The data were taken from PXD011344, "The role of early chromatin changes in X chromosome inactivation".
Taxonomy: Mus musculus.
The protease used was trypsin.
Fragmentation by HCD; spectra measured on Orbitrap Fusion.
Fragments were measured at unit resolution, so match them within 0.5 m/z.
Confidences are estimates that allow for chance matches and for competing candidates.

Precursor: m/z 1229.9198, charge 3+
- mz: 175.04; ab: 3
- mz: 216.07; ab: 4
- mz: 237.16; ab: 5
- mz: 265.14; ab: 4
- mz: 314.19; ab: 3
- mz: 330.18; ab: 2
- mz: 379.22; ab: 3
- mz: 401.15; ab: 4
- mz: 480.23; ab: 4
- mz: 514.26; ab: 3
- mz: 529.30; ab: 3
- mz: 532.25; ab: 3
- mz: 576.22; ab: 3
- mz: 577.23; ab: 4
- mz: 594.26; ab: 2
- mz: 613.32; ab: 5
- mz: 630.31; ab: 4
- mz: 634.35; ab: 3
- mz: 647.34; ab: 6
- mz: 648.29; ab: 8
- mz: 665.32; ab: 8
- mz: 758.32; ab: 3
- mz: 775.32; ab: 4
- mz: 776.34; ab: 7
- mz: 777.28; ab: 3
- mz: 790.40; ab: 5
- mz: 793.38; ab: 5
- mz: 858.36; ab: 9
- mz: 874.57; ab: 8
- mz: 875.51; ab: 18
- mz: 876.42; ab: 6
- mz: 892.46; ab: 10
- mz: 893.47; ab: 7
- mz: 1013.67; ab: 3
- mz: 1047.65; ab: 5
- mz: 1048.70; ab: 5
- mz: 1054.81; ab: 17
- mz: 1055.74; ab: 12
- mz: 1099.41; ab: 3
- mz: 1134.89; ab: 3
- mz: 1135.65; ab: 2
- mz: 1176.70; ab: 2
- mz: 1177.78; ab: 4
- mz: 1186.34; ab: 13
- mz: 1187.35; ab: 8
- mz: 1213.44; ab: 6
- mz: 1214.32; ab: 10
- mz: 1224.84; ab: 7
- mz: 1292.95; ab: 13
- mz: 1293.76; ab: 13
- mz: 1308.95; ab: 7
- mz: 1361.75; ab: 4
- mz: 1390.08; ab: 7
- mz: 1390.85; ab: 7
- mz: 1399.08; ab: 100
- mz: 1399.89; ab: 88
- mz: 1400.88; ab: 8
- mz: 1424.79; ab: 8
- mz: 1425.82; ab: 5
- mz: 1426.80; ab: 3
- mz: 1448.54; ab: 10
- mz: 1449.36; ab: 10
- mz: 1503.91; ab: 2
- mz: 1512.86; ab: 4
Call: TYNTNAQVPDSAGTATAYLCGVKANEGTVGVSAATER - 0.99
PTMs: none; Mass error: -2.9 ppm; Explained intensity: 46%; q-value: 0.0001; Order not fixed by the main ion series: T1-Y2, P9-D10, S11-T14, A15-T16, A17-K23, A24-E26, G27-V29, G30-V31, S32-E36
Ions assigned:
- y1, 175.04
- a2, 237.16
- b2, 265.14
- b3, 379.22
- b4, 480.23
- y5-H2O, 529.30
- b5-H2O, 576.22
- b5-NH3, 577.23
- b5, 594.26
- y6, 634.35
- b6-H2O, 647.34
- b6-NH3, 648.29
- b6, 665.32
- b7-H2O, 775.32
- b7-NH3, 776.34
- b7-NH3 M+1, 777.28
- y8, 790.40
- b7, 793.38
- b8-H2O or y18 2+, 874.57
- b8, 892.46
- b8 M+1, 893.47
- y11, 1047.65
- y21 2+, 1048.70
- y23 2+, 1134.89
- y27 2+, 1292.95
- y14, 1361.75
- y29 2+, 1399.08
- y30 2+, 1448.54
- b29 2+, 1449.36